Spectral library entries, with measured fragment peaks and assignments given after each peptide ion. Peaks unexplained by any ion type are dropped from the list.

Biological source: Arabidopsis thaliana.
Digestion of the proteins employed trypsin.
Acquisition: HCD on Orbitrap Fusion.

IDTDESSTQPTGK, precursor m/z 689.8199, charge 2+
#1 129.102;30 y1-18
#2 171.076;32 int ST-18
#3 189.086;70 int ST
#4 199.071;34 int DT-18
#5 201.123;215 a2
#6 204.134;154 y2
#7 217.081;173 int DT
#8 229.117;378 b2
#9 245.077;86 int DE
#10 305.181;96 y3
#11 314.098;70 int DTD-18
#12 330.167;68 b3
#13 332.108;69 int DTD
#14 346.124;58 int TDE
#15 384.224;112 y4-18
#16 402.234;999 y4
#17 427.180;40 b4-18
#18 433.154;31 int TDES
#19 445.193;59 b4
#20 461.151;37 int DTDE
#21 513.268;70 y5-17
#22 530.297;32 y5
#23 624.272;37 y12-18^2
#24 631.340;137 y6
#25 680.810;49 precursor-18^2
#26 718.371;255 y7
#27 805.403;477 y8
#28 916.440;58 y9-18
#29 934.446;264 y9
#30 1049.469;242 y10
#31 1150.522;267 y11
#32 1247.538;45 y12-18
#33 1265.547;223 y12
Confidence in the match: confident

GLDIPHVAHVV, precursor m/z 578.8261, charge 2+
#1 86.096;226 L/I immonium
#2 110.071;116 H immonium
#3 143.118;417 a2
#4 171.113;295 b2
#5 217.155;79 y2
#6 286.140;999 b3
#7 308.172;97 int HVA
#8 331.194;111 y6^2
#9 334.189;121 int PHV
#10 354.214;125 y3
#11 379.720;260 y7^2
#12 405.225;95 int PHVA
#13 425.251;122 y4
#14 470.755;198 b9^2
#15 542.283;379 int PHVAH
#16 641.354;339 int PHVAHV
#17 661.378;119 y6
#18 758.432;750 y7
#19 803.436;89 b8
#20 940.503;155 b9
Confidence in the match: confident